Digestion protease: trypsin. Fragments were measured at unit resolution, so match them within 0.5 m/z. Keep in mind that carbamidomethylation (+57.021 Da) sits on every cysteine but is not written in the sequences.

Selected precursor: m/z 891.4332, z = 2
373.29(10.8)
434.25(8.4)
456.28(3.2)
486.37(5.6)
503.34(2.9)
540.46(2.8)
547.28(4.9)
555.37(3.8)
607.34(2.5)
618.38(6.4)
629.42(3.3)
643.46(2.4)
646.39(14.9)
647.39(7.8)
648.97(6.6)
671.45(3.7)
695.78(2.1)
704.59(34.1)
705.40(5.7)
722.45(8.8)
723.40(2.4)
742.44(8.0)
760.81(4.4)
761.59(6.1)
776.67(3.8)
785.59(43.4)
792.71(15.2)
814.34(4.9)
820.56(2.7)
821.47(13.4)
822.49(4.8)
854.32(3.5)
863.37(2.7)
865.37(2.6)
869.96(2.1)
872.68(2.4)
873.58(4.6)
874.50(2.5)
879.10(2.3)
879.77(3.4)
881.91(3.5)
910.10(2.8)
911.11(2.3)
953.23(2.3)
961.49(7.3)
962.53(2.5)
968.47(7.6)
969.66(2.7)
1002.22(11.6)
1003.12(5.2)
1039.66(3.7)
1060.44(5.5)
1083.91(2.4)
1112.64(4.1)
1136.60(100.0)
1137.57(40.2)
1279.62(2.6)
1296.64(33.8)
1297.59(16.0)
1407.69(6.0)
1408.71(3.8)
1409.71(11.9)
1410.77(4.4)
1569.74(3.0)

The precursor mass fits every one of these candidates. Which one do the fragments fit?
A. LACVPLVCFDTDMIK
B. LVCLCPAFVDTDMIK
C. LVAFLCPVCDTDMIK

Choice B (LVCLCPAFVDTDMIK). Matched fragment ions of the b and y series: 3 for A, 18 for B and 7 for C.

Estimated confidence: 0.99
Peaks accounted for: 607.34 y5, 722.45 y6, 821.47 y7, 968.47 y8, 1039.66 y9, 1136.60 y10, 1296.64 y11, 648.97 y11 2+, 1409.71 y12, 1569.74 y13, 785.59 y13 2+, 486.37 b4, 646.39 b5, 814.34 b7, 961.49 b8, 1060.44 b9, 1279.62 y11-NH3, 618.38 a5, 373.29 b3 or y3-H2O, 647.39 b5 13C, 723.40 y6 13C, 822.49 y7 13C, 962.53 b8 13C, 969.66 y8 13C, 1137.57 y10 13C, 1297.59 y11 13C, 1410.77 y12 13C